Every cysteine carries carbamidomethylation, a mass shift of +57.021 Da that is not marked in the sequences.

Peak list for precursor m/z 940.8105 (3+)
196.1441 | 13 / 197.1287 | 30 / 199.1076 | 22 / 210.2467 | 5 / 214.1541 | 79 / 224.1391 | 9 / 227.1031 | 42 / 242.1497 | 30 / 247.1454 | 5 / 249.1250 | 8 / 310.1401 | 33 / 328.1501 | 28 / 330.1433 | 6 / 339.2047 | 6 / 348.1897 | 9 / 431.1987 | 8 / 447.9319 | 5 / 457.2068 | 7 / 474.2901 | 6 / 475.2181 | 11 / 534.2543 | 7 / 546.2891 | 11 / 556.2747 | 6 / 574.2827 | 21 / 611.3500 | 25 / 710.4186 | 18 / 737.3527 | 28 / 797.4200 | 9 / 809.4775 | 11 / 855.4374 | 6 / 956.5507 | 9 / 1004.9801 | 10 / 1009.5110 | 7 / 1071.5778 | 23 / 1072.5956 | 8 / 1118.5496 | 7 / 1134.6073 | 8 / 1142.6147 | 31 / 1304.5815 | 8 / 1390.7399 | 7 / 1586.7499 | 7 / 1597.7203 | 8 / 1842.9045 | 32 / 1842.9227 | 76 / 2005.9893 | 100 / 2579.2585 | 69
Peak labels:
474.2901  y4
611.3500  y5 +H
710.4186  y6 +V
809.4775  y7 +V
956.5507  y8 +F
1071.5778  y9 +D
1142.6147  y10 +A
1842.9227  y16
2005.9893  y17 +Y
2579.2585  y22
242.1497  b2 +QL
339.2047  b3 +P
224.1391  b2-H2O
797.4200  b7-H2O
214.1541  a2
199.1076  int(PT)
227.1031  int(PE)
247.1454  int(FV)
310.1401  int(PET-H2O)
328.1501  int(PET)
348.1897  int(TFV)
475.2181  int(PETF)
574.2827  int(PETFV)
737.3527  int(PETFVY)
Best candidate: QLPETFVYPTMEELADFVVHEVVK
Posterior probability: 0.90
Modifications: none
Theoretical neutral mass: 2819.4092 Da
Precursor mass error: +0.2 ppm
Cleavages seen: 11 of 23
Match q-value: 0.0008
Species: Nematostella vectensis
Observed mass: 2819.410 Da

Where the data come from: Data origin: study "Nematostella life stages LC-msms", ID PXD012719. The sample is from Nematostella vectensis. The digest was prepared with trypsin. Spectrometer: Q Exactive. Where isotope peaks gave a fragment's charge, it was converted to its singly charged m/z.